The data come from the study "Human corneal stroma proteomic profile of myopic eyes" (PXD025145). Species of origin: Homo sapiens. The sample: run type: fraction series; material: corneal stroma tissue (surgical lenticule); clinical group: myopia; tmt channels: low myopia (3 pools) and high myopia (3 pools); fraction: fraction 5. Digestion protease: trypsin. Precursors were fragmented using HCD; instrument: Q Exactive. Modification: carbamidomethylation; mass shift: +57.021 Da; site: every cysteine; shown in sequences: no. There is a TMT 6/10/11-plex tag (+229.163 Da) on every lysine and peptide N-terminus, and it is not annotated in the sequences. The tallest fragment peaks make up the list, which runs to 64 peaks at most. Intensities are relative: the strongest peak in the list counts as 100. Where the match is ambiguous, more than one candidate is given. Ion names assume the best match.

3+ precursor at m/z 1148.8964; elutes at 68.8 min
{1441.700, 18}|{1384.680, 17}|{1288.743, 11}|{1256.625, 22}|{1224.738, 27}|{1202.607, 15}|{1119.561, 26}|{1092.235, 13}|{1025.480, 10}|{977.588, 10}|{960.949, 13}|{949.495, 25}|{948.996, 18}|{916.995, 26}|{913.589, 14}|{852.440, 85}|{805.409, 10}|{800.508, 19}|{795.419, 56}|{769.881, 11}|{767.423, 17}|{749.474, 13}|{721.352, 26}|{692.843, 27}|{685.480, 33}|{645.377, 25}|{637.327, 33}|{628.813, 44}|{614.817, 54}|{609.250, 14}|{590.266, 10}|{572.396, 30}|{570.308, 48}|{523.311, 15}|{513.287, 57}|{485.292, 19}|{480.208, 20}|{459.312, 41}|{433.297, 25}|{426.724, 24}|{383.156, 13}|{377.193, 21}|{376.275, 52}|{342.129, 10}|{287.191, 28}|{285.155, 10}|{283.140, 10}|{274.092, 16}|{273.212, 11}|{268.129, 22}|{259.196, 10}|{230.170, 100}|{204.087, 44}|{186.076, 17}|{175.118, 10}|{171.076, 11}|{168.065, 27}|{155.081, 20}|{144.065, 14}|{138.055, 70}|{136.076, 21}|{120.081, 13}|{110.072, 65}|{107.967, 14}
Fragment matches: no assignments
Best match: no confident match
Observed mass: 3443.667 Da